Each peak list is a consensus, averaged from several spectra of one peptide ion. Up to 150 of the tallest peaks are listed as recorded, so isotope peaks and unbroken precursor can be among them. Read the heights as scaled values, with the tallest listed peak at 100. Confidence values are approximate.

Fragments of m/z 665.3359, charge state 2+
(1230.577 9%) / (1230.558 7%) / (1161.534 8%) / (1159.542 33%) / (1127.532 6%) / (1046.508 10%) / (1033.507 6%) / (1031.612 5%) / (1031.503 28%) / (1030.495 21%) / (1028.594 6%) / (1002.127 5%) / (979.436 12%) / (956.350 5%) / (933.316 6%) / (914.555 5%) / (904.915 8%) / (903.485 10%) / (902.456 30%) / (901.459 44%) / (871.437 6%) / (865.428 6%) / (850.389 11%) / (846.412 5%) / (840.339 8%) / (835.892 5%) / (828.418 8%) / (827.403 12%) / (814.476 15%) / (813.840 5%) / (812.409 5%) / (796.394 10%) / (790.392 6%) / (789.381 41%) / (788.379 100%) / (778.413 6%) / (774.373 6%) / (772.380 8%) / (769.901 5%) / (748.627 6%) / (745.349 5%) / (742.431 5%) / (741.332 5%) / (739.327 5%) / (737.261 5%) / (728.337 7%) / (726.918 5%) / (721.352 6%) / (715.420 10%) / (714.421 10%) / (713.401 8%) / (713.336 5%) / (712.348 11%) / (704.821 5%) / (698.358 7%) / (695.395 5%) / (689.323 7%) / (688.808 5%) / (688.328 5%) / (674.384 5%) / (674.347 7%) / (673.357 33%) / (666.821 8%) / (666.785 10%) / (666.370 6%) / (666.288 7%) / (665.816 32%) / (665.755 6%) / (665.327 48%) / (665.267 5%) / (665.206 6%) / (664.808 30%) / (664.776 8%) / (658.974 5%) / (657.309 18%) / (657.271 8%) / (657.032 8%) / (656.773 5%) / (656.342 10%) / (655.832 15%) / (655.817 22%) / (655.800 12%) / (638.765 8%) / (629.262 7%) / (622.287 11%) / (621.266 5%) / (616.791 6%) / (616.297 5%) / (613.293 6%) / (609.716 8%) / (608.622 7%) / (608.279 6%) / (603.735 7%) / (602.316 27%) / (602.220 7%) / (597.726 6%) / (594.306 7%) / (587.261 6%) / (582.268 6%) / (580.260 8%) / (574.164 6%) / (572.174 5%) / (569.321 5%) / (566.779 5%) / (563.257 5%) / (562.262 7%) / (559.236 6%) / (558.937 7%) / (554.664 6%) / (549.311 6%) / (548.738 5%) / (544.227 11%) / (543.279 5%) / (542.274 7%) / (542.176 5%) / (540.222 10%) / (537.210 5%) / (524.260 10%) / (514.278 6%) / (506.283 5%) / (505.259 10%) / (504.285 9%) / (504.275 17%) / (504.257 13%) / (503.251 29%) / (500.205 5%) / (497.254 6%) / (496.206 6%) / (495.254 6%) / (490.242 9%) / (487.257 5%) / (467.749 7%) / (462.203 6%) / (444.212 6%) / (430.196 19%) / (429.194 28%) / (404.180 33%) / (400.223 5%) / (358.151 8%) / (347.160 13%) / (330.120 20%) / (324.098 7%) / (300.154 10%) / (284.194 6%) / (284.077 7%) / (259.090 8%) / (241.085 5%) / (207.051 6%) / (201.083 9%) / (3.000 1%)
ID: VAEEIDAVVGGDR [0.99]
Chemical formula: C55H92N16O22
Backbone bonds with an ion: 10 of 12
Order not fixed by the main ion series: G11-R13
Labelled peaks: 201.083 int AE | 259.090 int EE | 300.154 b3 | 330.120 int AEE | 347.160 y3 | 358.151 int EID | 404.180 y4 | 429.194 b4 | 503.251 y5 | 504.257 y5 isotope | 514.278 a5 | 524.260 b5-H2O | 542.274 b5 | 602.316 y6 | 657.309 b6 | 665.327 precursor^2+ | 673.357 y7 | 728.337 b7 | 788.379 y8 | 789.381 y8 isotope | 790.392 y8 2nd isotope | 827.403 b8 | 828.418 b8 isotope | 901.459 y9 | 902.456 y9 isotope | 1030.495 y10 | 1159.542 y11 | 1230.577 y12

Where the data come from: organism=Zea mays. The spectra were recorded with CID fragmentation.